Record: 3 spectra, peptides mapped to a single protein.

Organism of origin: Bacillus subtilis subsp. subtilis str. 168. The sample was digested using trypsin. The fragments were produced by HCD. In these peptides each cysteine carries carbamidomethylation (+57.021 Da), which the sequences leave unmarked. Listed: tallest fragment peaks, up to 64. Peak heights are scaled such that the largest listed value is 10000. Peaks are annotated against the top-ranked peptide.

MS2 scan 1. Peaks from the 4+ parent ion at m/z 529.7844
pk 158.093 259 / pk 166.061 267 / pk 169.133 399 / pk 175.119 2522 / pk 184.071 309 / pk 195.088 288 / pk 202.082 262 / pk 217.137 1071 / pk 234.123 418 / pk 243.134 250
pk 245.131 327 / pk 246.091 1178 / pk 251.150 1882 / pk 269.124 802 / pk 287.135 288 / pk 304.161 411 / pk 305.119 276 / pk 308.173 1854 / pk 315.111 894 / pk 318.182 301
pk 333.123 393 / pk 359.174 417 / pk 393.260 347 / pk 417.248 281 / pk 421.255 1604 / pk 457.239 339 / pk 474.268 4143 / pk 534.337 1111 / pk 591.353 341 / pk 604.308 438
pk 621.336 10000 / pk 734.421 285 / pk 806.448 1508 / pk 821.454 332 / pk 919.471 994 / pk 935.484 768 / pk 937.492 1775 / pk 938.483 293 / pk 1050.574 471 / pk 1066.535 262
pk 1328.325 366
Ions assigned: y1 +R 175.119, y2 +E 304.161, y3 +L 417.248, y4 +G 474.268, y5 +F 621.336, y6 +I 734.421, y7 +S 821.454, y8 +N 935.484, y9 +M 1066.535, b2 +LH 251.150, b3 +G 308.173, b4 +L 421.255, b5 +I 534.337, b6 +G 591.353, b8 +TN 806.448, b9 +M 937.492, b10 +I 1050.574, y1-17 158.093, y2-17 287.135, y4-17 457.239, y5-17 604.308, b9-18 919.471, a4 393.260, int NS-18 184.071, int HG 195.088, int NS 202.082, int MI-28 217.137, int LE 243.134, int MI 245.131, int NM 246.091, int MNS-18 315.111, int IFG 318.182, int MNS 333.123, int NMI 359.174
Best candidate: LHGLIGTNMIMNSIFGLER
Probability correct: 99%
Not ruled out: -

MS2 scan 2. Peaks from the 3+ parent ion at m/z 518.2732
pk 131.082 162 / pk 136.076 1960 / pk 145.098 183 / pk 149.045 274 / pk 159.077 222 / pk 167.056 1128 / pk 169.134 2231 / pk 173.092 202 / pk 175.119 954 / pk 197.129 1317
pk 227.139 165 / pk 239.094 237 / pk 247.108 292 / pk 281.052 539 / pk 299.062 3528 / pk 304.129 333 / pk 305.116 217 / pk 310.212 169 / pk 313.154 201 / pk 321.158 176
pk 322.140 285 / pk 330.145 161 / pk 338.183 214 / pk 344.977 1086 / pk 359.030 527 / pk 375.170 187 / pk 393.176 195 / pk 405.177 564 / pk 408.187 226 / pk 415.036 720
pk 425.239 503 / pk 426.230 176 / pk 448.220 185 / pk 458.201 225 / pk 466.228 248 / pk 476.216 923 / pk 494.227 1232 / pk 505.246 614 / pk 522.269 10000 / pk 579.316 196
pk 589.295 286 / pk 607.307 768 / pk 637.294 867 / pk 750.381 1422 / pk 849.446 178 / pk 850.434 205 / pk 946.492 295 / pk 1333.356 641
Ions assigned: y1 +R 175.119, y2 +Y 338.183, y4 +PS 522.269, y5 +D 637.294, y6 +L 750.381, y7 +V 849.446, y8 +P 946.492, b2 +TG 159.077, b3 +Y 322.140, b5 +TA 494.227, b6 +I 607.307, y2-17 321.158, y3-17 408.187, y4-17 505.246, b3-18 304.129, b4-18 405.177, b5-18 476.216, b6-18 589.295, a2 131.082, a5 466.228, a6 579.316, int TA-28 145.098, int PV-28 169.134, int TA 173.092, int PV 197.129, int IPV 310.212, int GYTA 393.176, int PVLD 425.239, imm Y 136.076
Best candidate: TGYTAIPVLDPSYR
Probability correct: 99%
Not ruled out: -

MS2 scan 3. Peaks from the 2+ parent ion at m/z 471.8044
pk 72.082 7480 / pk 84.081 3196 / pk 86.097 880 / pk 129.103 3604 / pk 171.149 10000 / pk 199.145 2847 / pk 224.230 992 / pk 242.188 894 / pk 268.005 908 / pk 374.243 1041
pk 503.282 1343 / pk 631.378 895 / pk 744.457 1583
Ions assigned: y3 +LNK 374.243, y4 +E 503.282, y5 +K 631.378, y6 +L 744.457, b2 +VV 199.145, y1-18 129.103, a2 171.149, int LK 242.188, imm V 72.082, imm K-17 84.081, imm L/I 86.097
Best candidate: VVLKELNK
Probability correct: 99%
Not ruled out: -

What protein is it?
Cyclic di-AMP receptor B (darB, O31698).

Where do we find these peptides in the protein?
TGYTAIPVLDPSYR (43-56), LHGLIGTNMIMNSIFGLER (57-75), VVLKELNK (133-140).

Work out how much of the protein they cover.
Covered: 41 of 147 residues = 28%.